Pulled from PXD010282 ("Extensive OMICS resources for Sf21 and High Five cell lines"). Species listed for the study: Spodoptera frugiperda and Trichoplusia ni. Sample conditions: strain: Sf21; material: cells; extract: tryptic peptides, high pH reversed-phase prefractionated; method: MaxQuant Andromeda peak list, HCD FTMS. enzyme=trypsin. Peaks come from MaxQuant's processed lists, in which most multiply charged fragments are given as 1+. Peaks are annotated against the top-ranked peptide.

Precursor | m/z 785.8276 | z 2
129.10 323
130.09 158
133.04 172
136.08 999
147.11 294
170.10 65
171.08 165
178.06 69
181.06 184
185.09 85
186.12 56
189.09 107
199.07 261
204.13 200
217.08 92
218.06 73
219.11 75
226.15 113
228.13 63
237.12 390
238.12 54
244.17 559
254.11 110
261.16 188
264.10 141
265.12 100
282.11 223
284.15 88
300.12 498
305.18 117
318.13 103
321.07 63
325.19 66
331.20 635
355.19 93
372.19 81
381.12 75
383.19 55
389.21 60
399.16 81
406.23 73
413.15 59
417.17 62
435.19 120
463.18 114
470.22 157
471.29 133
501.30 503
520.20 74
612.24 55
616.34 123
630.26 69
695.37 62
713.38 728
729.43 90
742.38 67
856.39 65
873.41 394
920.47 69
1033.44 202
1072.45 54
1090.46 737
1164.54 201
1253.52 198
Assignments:
129.10  y(1)-H2O
130.09  y(1)-NH3
133.04  immonium C(cam)
136.08  immonium Y
147.11  y(1)
185.09  SP internal
189.09  a(2)
199.07  b(2)-H2O
217.08  b(2)
218.06  GC(cam) internal
226.15  y(2)-H2O
237.12  TY-CO internal
244.17  y(2)
265.12  TY internal
300.12  b(3)-H2O
318.13  b(3)
321.07  C(cam)C(cam) internal
331.20  y(3)
355.19  GLSP internal
381.12  YGC(cam) internal
383.19  PDGL internal
463.18  b(4)-H2O
470.22  PDGLS internal
501.30  y(5)
520.20  b(5)-H2O
695.37  y(7)-H2O
713.38  y(7)
873.41  y(8)
1033.44  y(9)
1072.45  y(10)-H2O
1090.46  y(10)
1253.52  y(11)
Plausible peptides:
- ESTYGC(cam)C(cam)PDGLSPK	0.99
Formula: C64H99N17O25S2
Precursor error: -2.1 ppm
Share of listed intensity explained: 72%